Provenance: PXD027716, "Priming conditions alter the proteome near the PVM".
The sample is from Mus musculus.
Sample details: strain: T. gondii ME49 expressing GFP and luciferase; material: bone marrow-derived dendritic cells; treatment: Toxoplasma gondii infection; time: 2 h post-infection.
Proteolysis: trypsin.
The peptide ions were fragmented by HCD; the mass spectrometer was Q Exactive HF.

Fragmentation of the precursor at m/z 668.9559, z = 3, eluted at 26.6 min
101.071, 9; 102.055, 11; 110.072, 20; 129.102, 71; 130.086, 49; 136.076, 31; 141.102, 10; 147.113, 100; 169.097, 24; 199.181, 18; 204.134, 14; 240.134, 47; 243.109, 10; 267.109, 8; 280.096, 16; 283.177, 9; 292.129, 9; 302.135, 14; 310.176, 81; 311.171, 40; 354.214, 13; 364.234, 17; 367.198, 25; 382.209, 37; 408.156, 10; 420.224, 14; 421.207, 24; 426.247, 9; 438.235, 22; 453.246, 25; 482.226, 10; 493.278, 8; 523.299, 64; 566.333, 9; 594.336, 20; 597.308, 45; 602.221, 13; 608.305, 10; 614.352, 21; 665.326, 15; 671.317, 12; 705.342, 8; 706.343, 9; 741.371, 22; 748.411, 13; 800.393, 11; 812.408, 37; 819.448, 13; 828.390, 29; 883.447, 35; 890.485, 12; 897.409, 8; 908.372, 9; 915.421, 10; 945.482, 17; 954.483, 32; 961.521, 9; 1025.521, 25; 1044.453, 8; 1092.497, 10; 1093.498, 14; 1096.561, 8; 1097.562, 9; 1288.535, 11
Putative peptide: IIHEDGYSEDEC[Trioxidation]KQYK
Probability correct: 0.85
Mass error: +2.0 ppm; Share of listed intensity explained: 43%; Cleavages seen: 11 of 15; Precursor neutral mass: 2003.846 Da
Fragment matches: [(101.071, "immonium Q"), (102.055, "immonium E"), (110.072, "immonium H"), (129.102, "y1-H2O+"), (130.086, "y1-NH3+"), (136.076, "immonium Y"), (147.113, "y1+"), (199.181, "a2+"), (310.176, "y2+"), (364.234, "b3+"), (408.156, "internal-C[Trioxidation]KQ"), (420.224, "y3-H2O+"), (421.207, "y3-NH3+"), (438.235, "y3+"), (493.278, "b4+"), (566.333, "y4+"), (608.305, "b5+"), (665.326, "b6+"), (800.393, "a7+"), (828.390, "b7+"), (897.409, "b8-H2O+"), (915.421, "b8+"), (1288.535, "b11+")]